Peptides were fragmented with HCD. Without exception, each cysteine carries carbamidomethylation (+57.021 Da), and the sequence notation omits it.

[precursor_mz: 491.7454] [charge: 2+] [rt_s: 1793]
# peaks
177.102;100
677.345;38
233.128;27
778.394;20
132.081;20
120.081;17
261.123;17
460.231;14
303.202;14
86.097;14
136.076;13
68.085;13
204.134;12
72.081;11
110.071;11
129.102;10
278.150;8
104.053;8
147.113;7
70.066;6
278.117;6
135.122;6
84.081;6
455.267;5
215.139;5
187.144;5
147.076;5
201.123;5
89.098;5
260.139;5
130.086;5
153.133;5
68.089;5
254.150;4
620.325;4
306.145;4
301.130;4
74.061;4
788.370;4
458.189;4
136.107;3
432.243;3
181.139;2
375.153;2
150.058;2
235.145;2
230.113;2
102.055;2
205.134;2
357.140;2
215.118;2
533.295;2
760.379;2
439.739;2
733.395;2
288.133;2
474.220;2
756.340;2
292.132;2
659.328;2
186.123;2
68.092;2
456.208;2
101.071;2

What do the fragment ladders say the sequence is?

The precursor, m/z 491.7454 with charge state 2+, has neutral mass 981.476 Da.

y ions, from the C-terminus, starting at water plus a proton (19.018):
y1 147.113: +128.095 = K
y2 204.134: +57.021 = G
y3 303.202: +99.068 = V
y4 432.243: +129.041 = E
y5 533.295: +101.052 = T
y6 620.325: +87.030 = S
y7 677.345: +57.020 = G
y8 778.394: +101.049 = T
Interval from the last y ion to the full peptide (MH+): 204.09 = perhaps F + G (order unknown)

That gives <204.09>TGSTEVGK; these steps do not settle the rest.

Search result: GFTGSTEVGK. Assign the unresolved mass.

204.09: GF, 204.090 by calculation
The whole peptide comes to 981.477 Da, against 981.476 measured.

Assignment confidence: firm
Peak identities: 147.11 = y1, 204.13 = y2, 303.20 = y3, 432.24 = y4, 533.30 = y5, 620.33 = y6, 677.35 = y7, 778.39 = y8, 306.15 = b3, 129.10 = y1-18, 130.09 = y1-17, 186.12 = y2-18, 760.38 = y8-18, 288.13 = b3-18, 177.10 = a2, 278.15 = a3, 375.15 = internal GSTE, 72.08 = V immonium, 74.06 = T immonium, 84.08 = K-17 immonium, 102.06 = E immonium, 120.08 = F immonium